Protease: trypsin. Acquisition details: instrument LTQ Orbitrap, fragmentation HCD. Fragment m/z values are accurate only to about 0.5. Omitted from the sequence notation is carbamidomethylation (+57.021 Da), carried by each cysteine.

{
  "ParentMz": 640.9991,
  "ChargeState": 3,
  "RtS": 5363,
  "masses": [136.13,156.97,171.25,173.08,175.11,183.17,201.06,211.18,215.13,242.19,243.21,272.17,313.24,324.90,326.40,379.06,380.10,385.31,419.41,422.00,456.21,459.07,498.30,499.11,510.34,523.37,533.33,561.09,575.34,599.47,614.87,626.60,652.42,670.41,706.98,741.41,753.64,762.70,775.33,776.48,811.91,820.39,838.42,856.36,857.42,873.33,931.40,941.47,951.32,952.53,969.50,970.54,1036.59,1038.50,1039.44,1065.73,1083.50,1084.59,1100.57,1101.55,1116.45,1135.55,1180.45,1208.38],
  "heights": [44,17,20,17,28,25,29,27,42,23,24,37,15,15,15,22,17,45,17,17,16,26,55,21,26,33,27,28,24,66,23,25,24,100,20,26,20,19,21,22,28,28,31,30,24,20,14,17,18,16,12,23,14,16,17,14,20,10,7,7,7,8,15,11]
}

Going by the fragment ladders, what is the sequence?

In neutral form, the 3+ precursor at m/z 640.9991 has a mass of 1919.975 Da.

The y series goes from the C-terminus, and its starting value is water plus a proton (19.018):
y1 175.11: +156.09 = R
y2 272.17: +97.06 = P
y3 385.31: +113.14 = L/I
y4 498.30: +112.99 = L/I
y5 599.47: +101.17 = T
y6 670.41: +70.94 = A
y7 741.41: +71.00 = A
y8 856.36: +114.95 = D
y9 970.54: +114.18 = N
y10 1083.50: +112.96 = L/I
Subtracting the last y ion from MH+: 837.48 = a gap, left open

For the b series, read from the N-terminus and start from a proton (1.007):
b2 171.25: +170.24 = maybe A + V, or G + L/I; order not shown
b3 242.19: +70.94 = A
b4 313.24: +71.05 = A
b ion 838.42: +525.18 = a gap, left open
b ion 951.32: +112.90 = L/I
b ion 1180.45: +229.13 = maybe D + N, or K/Q + T; order not shown

What the steps support is (170.24 Da)AA(525.18 Da)LNDAATLLPR; they leave the rest open. Leu and Ile weigh the same, so both are written L.

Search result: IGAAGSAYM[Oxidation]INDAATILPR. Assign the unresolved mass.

170.24 = IG (calculated 170.106)
525.18 = GSAYM[Oxidation] (calculated 525.189)
The whole peptide comes to 1919.977 Da, against 1919.975 measured.

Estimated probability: 99%
Annotation: y6 (670.41); y5 (599.47); y4 (498.30); y3 (385.31); immonium Y (136.13); y2 (272.17); b9 (838.42); y8 (856.36); y1 (175.11); b9-H2O (820.39); b11 2+ or y10-H2O 2+ (533.33); b7-H2O (510.34); y7 (741.41); b13 2+ (626.60); y6-H2O (652.42); b3 (242.19); y9 (970.54); y14 2+ (776.48); y4 isotope (499.11); y10 (1083.50); b2 (171.25); b10 (951.32); b4 (313.24); b12 (1180.45); y10 isotope (1084.59)